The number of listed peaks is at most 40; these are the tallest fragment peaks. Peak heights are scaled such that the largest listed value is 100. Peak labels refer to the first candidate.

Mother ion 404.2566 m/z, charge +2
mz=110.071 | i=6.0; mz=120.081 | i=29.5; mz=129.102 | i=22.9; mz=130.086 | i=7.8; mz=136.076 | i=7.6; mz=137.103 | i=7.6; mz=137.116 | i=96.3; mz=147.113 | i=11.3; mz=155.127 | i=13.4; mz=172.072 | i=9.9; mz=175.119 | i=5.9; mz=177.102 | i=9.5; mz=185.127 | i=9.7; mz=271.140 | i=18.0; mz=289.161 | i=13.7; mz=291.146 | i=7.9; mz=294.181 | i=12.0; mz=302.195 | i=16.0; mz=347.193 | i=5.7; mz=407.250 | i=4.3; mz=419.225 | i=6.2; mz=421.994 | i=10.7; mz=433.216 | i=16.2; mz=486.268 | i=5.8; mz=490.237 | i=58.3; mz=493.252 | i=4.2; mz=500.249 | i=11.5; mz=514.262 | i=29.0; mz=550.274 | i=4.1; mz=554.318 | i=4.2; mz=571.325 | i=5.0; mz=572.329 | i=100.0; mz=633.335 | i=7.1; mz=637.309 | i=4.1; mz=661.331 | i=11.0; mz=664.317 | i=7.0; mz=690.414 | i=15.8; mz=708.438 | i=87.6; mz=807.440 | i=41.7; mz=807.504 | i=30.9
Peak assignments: y1 +K[+8.0142] 155.127, y2 +F 302.195, y5 +GNV 572.329, y6 +K[+8.0142] 708.438, b4 407.250, y1-H2O 137.116, precursor 807.504, GNV internal 271.140, imm(F) 120.081
Likeliest peptide: VK[+8.0142]GNVFK[+8.0142] (99%)
Modifications: a heavy SILAC label on K2 and a heavy SILAC label on K7
Calculated monoisotopic mass: 806.4985 Da
Protein: Large ribosomal subunit protein eL19 (RPL19, P84098)

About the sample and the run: organism=Homo sapiens. Sample details: strain: Jurkat T cells with heavy-labelled Raji B cells; material: PD-1-OST affinity-purified complexes from cell lysate; extract: Strep-Tactin affinity purification. The digestion used trypsin. The peptides were measured on Orbitrap Fusion Lumos. The software merged each recognised isotope cluster into one peak at charge 1.